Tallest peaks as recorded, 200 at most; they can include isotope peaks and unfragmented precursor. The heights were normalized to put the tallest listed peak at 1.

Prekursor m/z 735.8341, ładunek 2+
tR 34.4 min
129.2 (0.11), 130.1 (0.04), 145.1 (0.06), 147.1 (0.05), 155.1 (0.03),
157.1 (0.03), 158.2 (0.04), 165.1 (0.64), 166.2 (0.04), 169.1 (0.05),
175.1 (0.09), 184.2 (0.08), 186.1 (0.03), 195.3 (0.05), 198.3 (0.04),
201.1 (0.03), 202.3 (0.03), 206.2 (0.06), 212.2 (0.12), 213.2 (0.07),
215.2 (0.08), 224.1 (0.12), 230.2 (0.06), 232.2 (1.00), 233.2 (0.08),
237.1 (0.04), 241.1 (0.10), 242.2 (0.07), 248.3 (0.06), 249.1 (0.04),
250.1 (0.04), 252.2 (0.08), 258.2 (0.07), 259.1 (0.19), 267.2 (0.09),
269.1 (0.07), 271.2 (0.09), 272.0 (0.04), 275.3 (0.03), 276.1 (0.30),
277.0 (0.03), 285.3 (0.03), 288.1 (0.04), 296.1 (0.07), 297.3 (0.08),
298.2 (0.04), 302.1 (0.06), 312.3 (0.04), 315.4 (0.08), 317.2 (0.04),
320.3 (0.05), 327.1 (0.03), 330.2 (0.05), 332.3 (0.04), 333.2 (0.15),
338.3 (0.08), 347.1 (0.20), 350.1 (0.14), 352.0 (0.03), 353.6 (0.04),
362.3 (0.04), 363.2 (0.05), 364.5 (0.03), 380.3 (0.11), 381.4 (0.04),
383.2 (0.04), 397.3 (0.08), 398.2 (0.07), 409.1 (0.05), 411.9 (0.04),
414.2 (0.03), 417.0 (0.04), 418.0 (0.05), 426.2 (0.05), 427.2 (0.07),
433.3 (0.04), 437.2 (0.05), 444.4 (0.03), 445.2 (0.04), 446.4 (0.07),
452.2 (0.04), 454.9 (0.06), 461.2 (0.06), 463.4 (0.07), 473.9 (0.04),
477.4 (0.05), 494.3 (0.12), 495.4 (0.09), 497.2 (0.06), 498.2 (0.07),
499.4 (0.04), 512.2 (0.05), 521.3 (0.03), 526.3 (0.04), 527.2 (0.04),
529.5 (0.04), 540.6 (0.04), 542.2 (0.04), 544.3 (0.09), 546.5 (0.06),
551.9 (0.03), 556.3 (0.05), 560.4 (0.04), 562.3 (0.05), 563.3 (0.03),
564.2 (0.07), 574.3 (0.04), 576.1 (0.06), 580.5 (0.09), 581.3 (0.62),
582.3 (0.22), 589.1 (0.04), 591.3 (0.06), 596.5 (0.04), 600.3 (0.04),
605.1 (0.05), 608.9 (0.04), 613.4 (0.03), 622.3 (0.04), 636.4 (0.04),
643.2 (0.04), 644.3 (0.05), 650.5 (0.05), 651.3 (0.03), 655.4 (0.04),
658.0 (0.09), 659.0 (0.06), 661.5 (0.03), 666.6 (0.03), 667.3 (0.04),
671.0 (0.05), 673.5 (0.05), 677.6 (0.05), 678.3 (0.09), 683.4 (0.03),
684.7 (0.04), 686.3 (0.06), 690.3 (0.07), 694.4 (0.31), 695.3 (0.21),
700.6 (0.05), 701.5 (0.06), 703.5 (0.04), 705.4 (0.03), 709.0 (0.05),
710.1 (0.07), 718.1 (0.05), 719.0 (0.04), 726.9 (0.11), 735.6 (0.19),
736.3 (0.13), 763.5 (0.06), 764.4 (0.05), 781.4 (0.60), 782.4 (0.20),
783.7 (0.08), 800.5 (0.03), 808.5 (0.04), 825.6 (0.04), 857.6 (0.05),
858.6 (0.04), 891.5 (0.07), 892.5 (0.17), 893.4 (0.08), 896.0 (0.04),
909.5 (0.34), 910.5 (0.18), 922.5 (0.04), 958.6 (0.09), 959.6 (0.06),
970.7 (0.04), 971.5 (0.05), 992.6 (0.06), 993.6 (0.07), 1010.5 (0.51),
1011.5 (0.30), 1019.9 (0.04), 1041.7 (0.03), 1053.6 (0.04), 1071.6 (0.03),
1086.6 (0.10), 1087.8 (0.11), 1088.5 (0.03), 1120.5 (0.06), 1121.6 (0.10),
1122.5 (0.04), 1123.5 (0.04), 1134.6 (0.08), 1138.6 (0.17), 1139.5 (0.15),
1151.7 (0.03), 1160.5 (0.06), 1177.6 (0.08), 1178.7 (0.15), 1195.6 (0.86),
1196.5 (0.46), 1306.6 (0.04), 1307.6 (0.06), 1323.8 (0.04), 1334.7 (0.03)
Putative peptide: M[Oxidation]QGQTQSISFDGR
ID confidence: high, 99%
Other contenders: none
Chemical formula: C59H95N19O23S; Monoisotopic mass: 1469.6569 Da; Precursor mass error: -2.2 ppm; Explained intensity: 44%; Bonds covered: 11 of 12; Neutral mass: 1469.654 Da; Order not fixed by the main ion series: M1-Q2
Peaks accounted for:
* 157.1 = y1-H2O
* 158.2 = y1-NH3
* 175.1 = y1
* 232.2 = y2
* 258.2 = b2-H2O
* 259.1 = b2-NH3
* 276.1 = b2
* 330.2 = y3-NH3
* 333.2 = b3
* 347.1 = y3
* 461.2 = b4
* 494.3 = y4
* 544.3 = b5-H2O
* 562.3 = b5
* 564.2 = y5-NH3
* 581.3 = y5
* 582.3 = y5 isotope
* 690.3 = b6
* 694.4 = y6
* 726.9 = precursor-H2O^2+
* 781.4 = y7
* 782.4 = y7 isotope
* 909.5 = y8
* 910.5 = y8 isotope
* 1010.5 = y9
* 1011.5 = y9 isotope
* 1121.6 = y10-NH3
* 1122.5 = y10-NH3 isotope
* 1138.6 = y10
* 1139.5 = y10 isotope
* 1177.6 = y11-H2O
* 1195.6 = y11
* 1196.5 = y11 isotope
* 1306.6 = y12-NH3

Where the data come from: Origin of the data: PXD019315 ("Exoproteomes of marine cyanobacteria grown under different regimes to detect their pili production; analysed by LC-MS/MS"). The sample analysed here came from Synechococcus sp. The proteins were cleaved with trypsin. Instrument used: Orbitrap Fusion. Fragmentation used: HCD. Fragment tolerance: 0.5 m/z.